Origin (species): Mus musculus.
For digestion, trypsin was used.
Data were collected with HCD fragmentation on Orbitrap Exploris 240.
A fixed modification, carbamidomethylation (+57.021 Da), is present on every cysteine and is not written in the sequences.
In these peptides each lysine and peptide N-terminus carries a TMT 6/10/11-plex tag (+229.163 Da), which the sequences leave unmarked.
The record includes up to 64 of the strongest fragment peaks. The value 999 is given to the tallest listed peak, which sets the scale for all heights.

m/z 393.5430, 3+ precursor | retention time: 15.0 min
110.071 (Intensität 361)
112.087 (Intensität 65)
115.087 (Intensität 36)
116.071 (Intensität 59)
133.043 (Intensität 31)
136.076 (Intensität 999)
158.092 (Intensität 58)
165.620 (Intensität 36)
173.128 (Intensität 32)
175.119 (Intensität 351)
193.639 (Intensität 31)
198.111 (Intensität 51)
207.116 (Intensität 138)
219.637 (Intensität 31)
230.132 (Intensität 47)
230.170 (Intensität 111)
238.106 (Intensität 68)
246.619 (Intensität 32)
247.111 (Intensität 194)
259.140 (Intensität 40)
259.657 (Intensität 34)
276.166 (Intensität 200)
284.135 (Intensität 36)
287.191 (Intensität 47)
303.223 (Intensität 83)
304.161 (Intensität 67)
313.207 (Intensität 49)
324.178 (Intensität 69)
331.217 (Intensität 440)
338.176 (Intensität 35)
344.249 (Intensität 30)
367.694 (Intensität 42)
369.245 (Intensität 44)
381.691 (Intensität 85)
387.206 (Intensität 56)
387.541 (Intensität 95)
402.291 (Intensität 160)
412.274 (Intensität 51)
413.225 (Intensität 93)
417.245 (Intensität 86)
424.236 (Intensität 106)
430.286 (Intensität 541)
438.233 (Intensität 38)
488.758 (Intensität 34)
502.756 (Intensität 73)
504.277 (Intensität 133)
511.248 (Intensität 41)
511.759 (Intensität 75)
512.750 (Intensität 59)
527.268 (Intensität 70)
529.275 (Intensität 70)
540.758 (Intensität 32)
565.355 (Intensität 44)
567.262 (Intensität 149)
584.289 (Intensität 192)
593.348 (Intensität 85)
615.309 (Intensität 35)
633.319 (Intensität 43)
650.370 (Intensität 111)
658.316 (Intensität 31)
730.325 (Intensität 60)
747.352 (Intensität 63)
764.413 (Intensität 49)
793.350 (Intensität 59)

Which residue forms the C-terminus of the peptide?
R = arginine.

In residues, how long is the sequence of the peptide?
Residue count: 7.

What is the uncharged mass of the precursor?
The expression (m/z − 1.00728) × 3 evaluates to 1177.607 Da.

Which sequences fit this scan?
RCESLER, probability 0.99

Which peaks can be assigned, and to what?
[(175.119, "y1"), (304.161, "y2"), (417.245, "y3"), (504.277, "y4"), (633.319, "y5"), (793.350, "y6"), (193.639, "b1(2+)"), (338.176, "b3(2+)"), (381.691, "b4(2+)"), (438.233, "b5(2+)"), (502.756, "b6(2+)"), (158.092, "y1-NH3"), (615.309, "y5-H2O"), (529.275, "b2-NH3"), (658.316, "b3-NH3"), (387.541, "precursor-H2O(3+)"), (112.087, "imm. R-NH3"), (133.043, "imm. C(cam)"), (230.170, "tag ion")]
Likely interfering peptide: TVYGNHTR (3+, m/z 392.88): y2 276.166, y3 413.225, b2 430.286, y4 527.268, y5 584.289, b3 593.348, b4 650.370, y6 747.352, b5 764.413